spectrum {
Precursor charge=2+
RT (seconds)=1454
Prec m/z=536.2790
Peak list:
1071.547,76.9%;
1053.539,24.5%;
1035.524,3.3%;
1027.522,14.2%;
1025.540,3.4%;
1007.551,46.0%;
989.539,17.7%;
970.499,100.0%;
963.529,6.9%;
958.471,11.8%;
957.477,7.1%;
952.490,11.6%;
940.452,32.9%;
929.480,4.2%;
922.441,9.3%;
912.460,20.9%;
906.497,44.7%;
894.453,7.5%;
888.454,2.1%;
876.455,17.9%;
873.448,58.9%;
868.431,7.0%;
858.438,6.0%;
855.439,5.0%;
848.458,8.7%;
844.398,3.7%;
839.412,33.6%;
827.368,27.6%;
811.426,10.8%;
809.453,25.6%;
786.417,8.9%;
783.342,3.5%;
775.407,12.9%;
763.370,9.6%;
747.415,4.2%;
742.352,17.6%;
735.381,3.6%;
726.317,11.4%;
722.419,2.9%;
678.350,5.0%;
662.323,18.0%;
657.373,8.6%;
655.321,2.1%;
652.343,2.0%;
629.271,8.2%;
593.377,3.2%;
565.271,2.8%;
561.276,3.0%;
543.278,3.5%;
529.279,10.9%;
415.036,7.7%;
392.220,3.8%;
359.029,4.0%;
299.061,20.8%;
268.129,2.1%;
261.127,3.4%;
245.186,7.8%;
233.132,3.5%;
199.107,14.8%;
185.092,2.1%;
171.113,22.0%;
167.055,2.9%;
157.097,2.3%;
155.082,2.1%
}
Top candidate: TPSEKHM[Oxidation]LL
Confidence in the match: secure, 99%
Other candidates: none close
Modifications: oxidation on M7 | Intensity explained: 63% | Bonds covered: 8 of 8 | Residues the ladder does not order: none
Marked peaks:
mz,ion
245.186,y2
392.220,y3
529.279,y4
657.373,y5
786.417,y6
873.448,y7
970.499,y8
199.107,b2
543.278,b5
827.368,b7
940.452,b8
593.377,y5-CH4SO
722.419,y6-CH4SO
809.453,y7-CH4SO
855.439,y7-H2O
906.497,y8-CH4SO
952.490,y8-H2O
268.129,b3-H2O
662.323,b6-H2O
763.370,b7-CH4SO
876.455,b8-CH4SO
922.441,b8-H2O
171.113,a2
912.460,a8
1071.547,precursor
726.317,internal-PSEKHM[Oxidation]

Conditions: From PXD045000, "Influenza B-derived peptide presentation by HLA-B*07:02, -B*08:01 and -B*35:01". The origin of the sample is Homo sapiens. No protease was used to prepare these peptides. Spectra were acquired on Q Exactive.